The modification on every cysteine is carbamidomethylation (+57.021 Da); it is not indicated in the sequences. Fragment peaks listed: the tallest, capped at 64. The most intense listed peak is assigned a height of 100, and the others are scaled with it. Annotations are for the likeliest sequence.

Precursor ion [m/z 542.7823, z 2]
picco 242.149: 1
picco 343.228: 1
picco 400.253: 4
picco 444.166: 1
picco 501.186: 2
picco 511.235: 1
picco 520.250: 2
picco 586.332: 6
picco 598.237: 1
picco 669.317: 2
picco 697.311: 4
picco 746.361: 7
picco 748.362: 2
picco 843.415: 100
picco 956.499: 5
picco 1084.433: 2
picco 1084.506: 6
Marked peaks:
ion	m/z
b3	242.149
y4	400.253
internal PCW	444.166
internal PCWG	501.186
y5	586.332
internal PCWGP	598.237
internal PCWGPV	697.311
y6	746.361
y7	843.415
y8	956.499
Putative peptide: AGIPCWGPVK - 99%
Mods: only the fixed ones
Formula: C50H77N13O12S
Calculated monoisotopic mass: 1083.5535 Da
Precursor error: -3.2 ppm
Matched intensity: 89%
Cleavages seen: 5 of 9
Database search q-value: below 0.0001
From protein: Phosphoribosylamine--glycine ligase (purD, B2UN65)
Organism: Akkermansia muciniphila

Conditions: Organism(s): Akkermansia muciniphila ATCC BAA-835. Conditions of this sample: strain: ATCC BAA-835; treatment: monoculture; medium: BHI base medium; material: cell pellet; time: 24 h. Proteolysis: trypsin. Spectra from timsTOF Pro.